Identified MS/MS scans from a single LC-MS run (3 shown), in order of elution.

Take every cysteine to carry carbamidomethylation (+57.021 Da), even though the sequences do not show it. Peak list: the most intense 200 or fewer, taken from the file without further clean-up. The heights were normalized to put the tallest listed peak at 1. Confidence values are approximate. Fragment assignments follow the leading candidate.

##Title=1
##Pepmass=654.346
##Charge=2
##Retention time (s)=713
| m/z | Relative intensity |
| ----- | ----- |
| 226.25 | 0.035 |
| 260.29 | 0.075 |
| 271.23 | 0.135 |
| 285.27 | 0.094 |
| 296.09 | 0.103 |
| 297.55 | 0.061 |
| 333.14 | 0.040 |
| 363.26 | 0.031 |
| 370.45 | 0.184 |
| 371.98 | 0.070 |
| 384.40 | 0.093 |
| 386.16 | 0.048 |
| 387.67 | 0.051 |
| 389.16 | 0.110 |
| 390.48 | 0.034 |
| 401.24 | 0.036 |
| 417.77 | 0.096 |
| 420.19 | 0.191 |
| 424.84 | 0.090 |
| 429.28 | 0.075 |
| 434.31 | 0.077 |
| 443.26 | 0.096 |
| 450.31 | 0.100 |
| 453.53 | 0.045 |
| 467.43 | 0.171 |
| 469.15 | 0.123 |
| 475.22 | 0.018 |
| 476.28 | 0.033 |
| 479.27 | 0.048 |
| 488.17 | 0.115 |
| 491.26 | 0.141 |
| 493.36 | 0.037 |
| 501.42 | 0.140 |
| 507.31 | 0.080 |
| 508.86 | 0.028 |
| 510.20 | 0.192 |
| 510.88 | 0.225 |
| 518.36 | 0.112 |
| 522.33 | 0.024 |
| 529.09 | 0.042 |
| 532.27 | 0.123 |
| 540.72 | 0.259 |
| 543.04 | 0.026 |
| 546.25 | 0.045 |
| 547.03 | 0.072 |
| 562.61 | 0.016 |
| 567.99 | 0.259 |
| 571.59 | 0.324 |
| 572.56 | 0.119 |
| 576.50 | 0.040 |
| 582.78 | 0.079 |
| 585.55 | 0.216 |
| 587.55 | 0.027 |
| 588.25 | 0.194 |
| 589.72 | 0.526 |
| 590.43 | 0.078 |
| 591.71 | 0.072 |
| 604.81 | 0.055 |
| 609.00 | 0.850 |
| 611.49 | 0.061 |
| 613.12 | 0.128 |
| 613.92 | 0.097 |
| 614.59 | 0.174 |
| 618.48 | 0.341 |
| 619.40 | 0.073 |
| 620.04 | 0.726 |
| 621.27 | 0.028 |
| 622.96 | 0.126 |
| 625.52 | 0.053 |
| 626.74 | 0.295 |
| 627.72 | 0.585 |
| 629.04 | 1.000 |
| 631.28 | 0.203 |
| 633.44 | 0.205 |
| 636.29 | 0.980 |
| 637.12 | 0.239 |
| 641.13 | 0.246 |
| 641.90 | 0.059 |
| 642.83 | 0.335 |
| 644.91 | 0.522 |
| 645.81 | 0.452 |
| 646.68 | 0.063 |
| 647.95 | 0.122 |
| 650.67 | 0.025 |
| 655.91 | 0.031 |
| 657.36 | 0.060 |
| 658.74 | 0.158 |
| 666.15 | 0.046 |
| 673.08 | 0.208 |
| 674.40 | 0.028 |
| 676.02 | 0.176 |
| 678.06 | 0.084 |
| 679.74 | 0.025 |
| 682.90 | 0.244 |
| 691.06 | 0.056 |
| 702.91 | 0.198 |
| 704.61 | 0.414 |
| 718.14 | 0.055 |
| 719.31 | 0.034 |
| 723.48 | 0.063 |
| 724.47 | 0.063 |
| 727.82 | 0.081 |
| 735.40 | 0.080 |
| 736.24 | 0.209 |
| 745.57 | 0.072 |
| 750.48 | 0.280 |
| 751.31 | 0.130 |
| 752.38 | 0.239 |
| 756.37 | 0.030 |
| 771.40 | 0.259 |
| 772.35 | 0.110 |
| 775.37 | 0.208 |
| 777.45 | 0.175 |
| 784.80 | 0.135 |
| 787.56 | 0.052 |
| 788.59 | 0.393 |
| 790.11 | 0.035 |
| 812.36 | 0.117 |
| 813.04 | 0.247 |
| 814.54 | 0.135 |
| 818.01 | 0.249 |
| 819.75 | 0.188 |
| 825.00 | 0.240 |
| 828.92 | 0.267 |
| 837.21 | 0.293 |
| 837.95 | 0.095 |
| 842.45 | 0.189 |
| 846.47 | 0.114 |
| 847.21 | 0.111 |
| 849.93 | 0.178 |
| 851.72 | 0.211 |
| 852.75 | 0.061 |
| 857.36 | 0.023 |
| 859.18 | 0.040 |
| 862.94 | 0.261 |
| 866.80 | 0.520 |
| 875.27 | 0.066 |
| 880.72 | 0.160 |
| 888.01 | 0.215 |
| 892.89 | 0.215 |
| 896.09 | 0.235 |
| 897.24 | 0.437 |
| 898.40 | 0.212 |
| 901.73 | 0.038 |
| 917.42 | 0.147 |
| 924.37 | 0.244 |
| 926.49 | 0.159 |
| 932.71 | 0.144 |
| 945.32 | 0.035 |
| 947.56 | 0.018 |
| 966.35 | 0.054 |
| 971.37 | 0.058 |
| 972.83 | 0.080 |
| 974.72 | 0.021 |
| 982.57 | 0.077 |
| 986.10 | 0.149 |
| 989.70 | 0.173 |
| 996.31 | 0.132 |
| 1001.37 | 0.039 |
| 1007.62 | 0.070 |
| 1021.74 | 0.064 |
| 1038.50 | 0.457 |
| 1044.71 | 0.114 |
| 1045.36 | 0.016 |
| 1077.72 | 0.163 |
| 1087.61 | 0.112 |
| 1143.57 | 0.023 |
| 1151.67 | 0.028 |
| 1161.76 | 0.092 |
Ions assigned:
m/z 420.19: y4
m/z 491.26: y5
m/z 750.48: y8
m/z 924.37: y10
m/z 1038.50: y11
m/z 1151.67: y12
m/z 384.40: b4
m/z 1143.57: b13-H2O
m/z 443.26: a5
m/z 644.91: prec-H2O 2+
m/z 751.31: y8 M+1
First choice: GVINSSTGTATTAK
Match probability: 99%
Lower-ranked matches: none close
Calculated mass: 1306.6729 Da; Intensity explained: 8%; Bonds covered: 6 of 13; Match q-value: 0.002

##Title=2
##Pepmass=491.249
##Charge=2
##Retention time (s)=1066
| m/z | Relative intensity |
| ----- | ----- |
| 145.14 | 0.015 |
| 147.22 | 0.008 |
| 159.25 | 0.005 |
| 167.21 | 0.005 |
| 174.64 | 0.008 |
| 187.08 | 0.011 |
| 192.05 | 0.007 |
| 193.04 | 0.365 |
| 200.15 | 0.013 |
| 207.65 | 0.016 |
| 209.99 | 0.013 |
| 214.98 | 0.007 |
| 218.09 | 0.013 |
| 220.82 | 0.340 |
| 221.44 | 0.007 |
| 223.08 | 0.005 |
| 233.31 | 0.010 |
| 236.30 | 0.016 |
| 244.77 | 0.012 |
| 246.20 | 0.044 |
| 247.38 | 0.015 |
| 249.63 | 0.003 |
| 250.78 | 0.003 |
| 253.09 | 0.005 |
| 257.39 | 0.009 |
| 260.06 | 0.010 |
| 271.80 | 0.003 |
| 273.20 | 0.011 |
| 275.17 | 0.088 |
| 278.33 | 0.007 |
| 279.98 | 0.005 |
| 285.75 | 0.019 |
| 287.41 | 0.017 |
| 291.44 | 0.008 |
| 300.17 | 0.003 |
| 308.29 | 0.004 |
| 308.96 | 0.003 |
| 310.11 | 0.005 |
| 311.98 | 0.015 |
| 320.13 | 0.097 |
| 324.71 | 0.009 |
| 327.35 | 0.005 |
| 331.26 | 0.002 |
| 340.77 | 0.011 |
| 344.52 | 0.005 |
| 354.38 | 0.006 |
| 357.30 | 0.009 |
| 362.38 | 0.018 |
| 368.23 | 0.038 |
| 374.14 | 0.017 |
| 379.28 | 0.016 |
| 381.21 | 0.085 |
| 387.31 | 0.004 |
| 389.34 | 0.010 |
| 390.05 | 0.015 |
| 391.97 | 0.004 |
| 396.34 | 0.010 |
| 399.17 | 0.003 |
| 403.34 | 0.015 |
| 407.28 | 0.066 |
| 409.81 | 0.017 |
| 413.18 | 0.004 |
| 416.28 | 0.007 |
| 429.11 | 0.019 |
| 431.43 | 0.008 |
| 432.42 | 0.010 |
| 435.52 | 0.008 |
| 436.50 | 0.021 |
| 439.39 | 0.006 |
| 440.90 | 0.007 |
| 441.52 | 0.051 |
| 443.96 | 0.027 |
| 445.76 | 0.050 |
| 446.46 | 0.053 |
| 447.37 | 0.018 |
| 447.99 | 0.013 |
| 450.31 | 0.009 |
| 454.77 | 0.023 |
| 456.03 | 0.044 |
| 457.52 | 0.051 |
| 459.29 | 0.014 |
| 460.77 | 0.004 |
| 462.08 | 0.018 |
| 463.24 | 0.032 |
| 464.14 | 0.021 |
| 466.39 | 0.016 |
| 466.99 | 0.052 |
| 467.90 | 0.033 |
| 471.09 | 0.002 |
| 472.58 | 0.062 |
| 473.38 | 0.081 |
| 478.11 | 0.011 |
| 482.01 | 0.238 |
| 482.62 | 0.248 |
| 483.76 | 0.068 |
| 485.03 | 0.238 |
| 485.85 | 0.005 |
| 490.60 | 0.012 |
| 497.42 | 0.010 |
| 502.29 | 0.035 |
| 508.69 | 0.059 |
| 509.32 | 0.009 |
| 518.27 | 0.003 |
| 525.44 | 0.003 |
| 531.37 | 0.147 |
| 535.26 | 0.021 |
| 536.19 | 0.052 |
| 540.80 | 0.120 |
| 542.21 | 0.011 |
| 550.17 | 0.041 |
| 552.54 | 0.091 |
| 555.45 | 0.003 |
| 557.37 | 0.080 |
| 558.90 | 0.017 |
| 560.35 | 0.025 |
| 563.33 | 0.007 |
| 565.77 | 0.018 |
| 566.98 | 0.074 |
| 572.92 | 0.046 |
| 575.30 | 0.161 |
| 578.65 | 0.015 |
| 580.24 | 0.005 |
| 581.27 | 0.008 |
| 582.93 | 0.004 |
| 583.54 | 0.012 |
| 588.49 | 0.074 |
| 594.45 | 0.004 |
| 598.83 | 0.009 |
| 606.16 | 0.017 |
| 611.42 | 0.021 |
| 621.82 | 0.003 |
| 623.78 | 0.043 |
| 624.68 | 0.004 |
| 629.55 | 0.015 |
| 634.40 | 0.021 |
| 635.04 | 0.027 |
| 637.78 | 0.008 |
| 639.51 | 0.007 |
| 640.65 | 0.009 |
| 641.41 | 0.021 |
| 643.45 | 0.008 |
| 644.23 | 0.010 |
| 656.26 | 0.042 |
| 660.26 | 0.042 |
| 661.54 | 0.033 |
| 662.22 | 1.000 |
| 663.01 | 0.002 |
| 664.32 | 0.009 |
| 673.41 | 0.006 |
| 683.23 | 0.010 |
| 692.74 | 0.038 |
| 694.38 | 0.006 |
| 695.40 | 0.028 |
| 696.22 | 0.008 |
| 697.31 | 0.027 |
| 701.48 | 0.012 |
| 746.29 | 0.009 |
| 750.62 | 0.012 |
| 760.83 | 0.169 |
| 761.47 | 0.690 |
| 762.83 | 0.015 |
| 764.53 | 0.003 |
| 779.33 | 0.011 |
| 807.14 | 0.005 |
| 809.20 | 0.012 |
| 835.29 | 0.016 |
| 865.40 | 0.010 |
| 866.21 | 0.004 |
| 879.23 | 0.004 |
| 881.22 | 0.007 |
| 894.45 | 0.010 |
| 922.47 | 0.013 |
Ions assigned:
m/z 575.30: y5
m/z 662.22: y6
m/z 761.47: y7
m/z 381.21: y7 2+
m/z 220.82: b2
m/z 320.13: b3
m/z 407.28: b4
m/z 536.19: b5
m/z 557.37: y5-H2O
m/z 193.04: a2
m/z 482.01: prec-H2O 2+
First choice: GYVSEDLAK
Match probability: 99%
Lower-ranked matches: none close
Calculated mass: 980.4815 Da; Intensity explained: 46%; Bonds covered: 4 of 8; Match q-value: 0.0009

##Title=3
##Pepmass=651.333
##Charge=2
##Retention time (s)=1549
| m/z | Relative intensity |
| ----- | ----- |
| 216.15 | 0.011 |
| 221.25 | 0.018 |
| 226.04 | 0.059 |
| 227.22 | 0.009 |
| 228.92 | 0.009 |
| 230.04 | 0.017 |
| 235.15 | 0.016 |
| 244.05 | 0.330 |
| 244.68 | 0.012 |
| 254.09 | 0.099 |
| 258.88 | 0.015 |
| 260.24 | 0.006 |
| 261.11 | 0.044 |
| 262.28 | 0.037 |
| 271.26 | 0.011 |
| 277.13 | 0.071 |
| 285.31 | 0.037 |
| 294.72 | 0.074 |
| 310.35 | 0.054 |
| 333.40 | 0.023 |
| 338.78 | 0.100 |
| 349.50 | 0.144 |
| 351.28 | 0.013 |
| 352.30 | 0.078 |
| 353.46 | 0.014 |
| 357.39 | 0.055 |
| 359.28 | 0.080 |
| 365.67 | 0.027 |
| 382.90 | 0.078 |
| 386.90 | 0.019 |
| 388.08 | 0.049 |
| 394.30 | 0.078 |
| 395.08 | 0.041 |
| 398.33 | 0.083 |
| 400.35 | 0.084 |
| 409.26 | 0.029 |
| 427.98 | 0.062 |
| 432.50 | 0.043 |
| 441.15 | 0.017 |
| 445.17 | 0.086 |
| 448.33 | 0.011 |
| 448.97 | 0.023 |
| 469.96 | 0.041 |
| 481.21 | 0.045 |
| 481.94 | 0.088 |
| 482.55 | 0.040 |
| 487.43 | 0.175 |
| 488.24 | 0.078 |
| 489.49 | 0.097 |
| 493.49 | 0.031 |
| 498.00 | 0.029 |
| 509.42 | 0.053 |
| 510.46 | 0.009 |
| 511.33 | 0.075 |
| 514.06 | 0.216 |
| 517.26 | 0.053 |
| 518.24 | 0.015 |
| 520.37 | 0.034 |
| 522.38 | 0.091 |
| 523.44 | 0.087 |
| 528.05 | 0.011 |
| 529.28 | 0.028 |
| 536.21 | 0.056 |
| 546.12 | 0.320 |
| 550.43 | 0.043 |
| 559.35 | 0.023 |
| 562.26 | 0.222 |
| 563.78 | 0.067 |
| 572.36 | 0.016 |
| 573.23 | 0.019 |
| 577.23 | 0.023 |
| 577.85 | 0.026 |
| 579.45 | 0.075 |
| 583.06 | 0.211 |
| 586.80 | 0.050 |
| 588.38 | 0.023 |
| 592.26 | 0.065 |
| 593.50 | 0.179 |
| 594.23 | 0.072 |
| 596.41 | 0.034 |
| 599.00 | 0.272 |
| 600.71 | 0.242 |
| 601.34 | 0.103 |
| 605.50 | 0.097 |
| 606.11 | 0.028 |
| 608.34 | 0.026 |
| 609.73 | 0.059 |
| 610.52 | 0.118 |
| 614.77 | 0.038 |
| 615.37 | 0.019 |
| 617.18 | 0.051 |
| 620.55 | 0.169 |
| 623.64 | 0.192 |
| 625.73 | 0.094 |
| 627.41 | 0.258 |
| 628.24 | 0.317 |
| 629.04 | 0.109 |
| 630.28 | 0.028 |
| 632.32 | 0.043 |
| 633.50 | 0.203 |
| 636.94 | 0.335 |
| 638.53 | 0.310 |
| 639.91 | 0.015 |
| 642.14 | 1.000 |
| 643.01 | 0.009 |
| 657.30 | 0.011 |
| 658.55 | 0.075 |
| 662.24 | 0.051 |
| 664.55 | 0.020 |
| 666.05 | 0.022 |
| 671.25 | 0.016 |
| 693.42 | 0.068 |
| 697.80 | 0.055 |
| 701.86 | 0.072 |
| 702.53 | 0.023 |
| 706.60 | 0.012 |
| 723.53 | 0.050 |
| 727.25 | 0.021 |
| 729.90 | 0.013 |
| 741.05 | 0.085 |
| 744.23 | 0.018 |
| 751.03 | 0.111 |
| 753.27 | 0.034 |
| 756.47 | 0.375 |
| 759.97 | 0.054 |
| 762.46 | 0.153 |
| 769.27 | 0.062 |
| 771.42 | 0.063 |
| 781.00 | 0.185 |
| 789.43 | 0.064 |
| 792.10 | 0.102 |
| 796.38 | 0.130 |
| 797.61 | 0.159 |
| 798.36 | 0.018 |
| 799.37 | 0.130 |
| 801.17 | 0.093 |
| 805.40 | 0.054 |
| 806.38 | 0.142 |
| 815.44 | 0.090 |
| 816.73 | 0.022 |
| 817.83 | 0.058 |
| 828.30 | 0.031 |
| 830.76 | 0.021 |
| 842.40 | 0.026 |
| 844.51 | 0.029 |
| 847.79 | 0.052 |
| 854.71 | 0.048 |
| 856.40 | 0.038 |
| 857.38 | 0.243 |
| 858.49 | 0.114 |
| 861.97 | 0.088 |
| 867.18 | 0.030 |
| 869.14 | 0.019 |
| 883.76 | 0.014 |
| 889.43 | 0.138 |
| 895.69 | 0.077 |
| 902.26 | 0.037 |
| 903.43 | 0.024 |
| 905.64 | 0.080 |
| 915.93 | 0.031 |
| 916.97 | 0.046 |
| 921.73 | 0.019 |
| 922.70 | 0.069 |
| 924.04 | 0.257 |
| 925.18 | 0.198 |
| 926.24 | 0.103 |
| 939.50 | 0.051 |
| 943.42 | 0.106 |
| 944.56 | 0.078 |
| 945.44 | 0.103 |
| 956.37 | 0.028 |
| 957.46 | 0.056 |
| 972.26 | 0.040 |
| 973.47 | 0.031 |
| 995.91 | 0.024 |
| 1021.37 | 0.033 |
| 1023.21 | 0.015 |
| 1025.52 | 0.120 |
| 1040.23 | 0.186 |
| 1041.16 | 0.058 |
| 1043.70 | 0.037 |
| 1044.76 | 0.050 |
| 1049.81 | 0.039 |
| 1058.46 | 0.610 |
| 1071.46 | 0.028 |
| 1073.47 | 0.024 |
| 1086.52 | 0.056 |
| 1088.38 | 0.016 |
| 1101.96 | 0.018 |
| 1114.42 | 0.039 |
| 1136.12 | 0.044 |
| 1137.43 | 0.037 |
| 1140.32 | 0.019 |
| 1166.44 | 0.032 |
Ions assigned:
m/z 244.05: y2
m/z 359.28: y3
m/z 487.43: y4
m/z 756.47: y7
m/z 857.38: y8
m/z 522.38: y9 2+
m/z 445.17: b4
m/z 546.12: b5
m/z 815.44: b8
m/z 943.42: b9
m/z 1058.46: b10
m/z 1025.52: y9-H2O
m/z 529.28: b5-NH3
m/z 627.41: b6-H2O
m/z 628.24: b6-NH3
m/z 642.14: prec-H2O 2+
m/z 488.24: y4 M+1
m/z 858.49: y8 M+1
m/z 944.56: b9 M+1
First choice: SGNWTVGIQDPK
Match probability: 99%
Lower-ranked matches: none close
Calculated mass: 1300.6412 Da; Intensity explained: 29%; Bonds covered: 6 of 11; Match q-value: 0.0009

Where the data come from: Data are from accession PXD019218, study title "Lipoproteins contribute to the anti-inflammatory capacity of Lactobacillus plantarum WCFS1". The sample derives from Lactiplantibacillus plantarum WCFS1. Lactobacillus plantarum WCFS1 wild type and its lgt (prolipoprotein diacylglyceryl transferase) deletion mutant were compared by proteomics of culture supernatant proteins. The aim was to see how loss of lipoprotein acylation changes the secreted proteins, including release of lipoproteins. Peptides were produced with trypsin as the protease. MS instrument: LTQ Orbitrap | fragmentation: CID. Fragment masses are of low resolution, good to about 0.5 m/z.